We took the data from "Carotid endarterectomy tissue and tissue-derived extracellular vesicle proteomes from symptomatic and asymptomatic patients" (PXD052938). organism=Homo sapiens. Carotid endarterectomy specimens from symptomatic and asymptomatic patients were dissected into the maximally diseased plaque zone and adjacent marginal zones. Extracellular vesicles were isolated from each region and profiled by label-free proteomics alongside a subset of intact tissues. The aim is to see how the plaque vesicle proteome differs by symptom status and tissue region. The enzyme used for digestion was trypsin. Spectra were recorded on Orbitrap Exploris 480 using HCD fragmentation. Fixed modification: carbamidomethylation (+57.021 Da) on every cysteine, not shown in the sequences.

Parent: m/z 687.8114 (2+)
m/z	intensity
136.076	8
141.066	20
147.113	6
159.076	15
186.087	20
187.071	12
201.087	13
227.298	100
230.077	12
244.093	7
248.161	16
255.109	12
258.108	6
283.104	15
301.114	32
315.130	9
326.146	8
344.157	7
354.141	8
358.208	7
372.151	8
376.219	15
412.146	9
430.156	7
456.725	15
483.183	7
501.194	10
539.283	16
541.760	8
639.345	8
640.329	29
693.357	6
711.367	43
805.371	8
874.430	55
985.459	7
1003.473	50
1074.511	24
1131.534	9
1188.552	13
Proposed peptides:
#1 ADGGAEYATYQTK (99%)
Modified residues: none
Theoretical neutral mass: 1373.6099 Da
Intensity explained: 71%
Cleavages seen: 11 of 12
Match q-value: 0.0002
Labelled peaks:
136.076	8	Imm-Y
141.066	20	unknown
147.113	6	y1
159.076	15	a2
186.087	20	internal-GGA
187.071	12	b2
201.087	13	internal-AE
227.298	100	unknown
230.077	12	internal-DGG
244.093	7	b3
248.161	16	y2
255.109	12	unknown
258.108	6	internal-GAE
283.104	15	b4-H2O
301.114	32	b4
315.130	9	internal-GGAE
326.146	8	unknown
344.157	7	a5
354.141	8	b5-H2O
358.208	7	y3-H2O
372.151	8	b5
376.219	15	y3
412.146	9	unknown
430.156	7	unknown
456.725	15	unknown
483.183	7	b6-H2O
501.194	10	b6
539.283	16	y4
541.760	8	unknown
639.345	8	unknown
640.329	29	y5
693.357	6	y6-H2O
711.367	43	y6
805.371	8	unknown
874.430	55	y7
985.459	7	y8-H2O
1003.473	50	y8
1074.511	24	y9
1131.534	9	y10
1188.552	13	y11